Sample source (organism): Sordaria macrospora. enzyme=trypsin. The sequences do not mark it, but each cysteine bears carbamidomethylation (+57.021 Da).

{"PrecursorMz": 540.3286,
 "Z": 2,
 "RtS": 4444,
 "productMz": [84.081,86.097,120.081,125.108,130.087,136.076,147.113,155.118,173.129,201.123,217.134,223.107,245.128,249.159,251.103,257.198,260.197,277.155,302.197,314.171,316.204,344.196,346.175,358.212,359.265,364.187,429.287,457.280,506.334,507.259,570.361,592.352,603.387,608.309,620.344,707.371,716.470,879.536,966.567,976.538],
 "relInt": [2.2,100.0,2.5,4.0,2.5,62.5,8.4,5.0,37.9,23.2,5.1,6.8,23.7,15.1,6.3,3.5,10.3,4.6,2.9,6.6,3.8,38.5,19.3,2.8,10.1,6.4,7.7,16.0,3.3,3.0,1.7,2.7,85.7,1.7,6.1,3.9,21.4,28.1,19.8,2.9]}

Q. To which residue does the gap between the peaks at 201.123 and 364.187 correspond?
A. Taking the difference yields 163.064, in agreement with tyrosine (Y), residue mass 163.063.

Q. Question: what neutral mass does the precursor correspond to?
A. That works out to 1078.643 Da: (m/z − 1.00728) × 2.

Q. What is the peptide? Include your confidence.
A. LSYLPFVIK
Estimated probability: 99%

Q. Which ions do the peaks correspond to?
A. {"84.08": "immonium K-NH3", "86.10": "immonium L/I", "120.08": "immonium F", "130.09": "y1-NH3", "136.08": "immonium Y", "147.11": "y1", "173.13": "a2", "201.12": "b2", "217.13": "internal-PF-CO", "223.11": "internal-SY-CO", "245.13": "internal-PF", "249.16": "internal-YL-CO", "251.10": "internal-SY", "260.20": "y2", "277.16": "internal-YL", "302.20": "y5++", "344.20": "internal-PFV", "346.18": "b3-H2O", "358.21": "internal-LPF", "359.27": "y3", "364.19": "b3", "457.28": "internal-LPFV", "506.33": "y4", "603.39": "y5", "716.47": "y6", "879.54": "y7", "966.57": "y8"}

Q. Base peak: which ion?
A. The ion observed at m/z 86.097 is immonium L/I. It represents the immonium ion of leucine or isoleucine.

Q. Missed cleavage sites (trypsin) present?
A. There are none.

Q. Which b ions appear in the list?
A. b2 and b3.

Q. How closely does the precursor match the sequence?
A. The calculated value is m/z 540.3286, and the resulting error is 0.0 ppm.